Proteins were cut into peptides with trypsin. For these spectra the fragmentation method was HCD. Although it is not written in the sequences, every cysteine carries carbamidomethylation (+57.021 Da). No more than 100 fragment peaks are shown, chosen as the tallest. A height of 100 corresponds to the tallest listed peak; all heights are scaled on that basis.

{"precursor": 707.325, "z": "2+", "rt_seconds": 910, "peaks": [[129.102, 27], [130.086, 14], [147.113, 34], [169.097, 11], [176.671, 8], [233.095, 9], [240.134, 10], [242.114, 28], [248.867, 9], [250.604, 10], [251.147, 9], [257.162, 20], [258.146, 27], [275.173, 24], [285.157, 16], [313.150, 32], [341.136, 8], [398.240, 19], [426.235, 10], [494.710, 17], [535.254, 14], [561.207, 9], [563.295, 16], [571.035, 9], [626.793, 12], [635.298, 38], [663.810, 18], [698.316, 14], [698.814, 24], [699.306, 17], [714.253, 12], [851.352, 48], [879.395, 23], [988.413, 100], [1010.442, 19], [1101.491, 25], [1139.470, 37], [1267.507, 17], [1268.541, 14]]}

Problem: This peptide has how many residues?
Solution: Its length is 13 residues.

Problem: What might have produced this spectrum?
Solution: SGPALHNSDMEQK - firm, 99%

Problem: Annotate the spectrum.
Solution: 129.102: y1-H2O, 130.086: y1-NH3, 147.113: y1, 169.097: int. PA, 242.114: b3, 257.162: y2-H2O, 258.146: y2-NH3, 275.173: y2, 285.157: a4, 313.150: b4, 398.240: a5, 426.235: b5, 494.710: y8^2, 535.254: y4, 563.295: b6, 626.793: y11-NH3^2, 635.298: y11^2, 663.810: y12^2, 698.316: prec-H2O^2, 698.814: prec-NH3^2, 851.352: y7, 879.395: b9, 988.413: y8, 1010.442: b10, 1101.491: y9, 1139.470: b11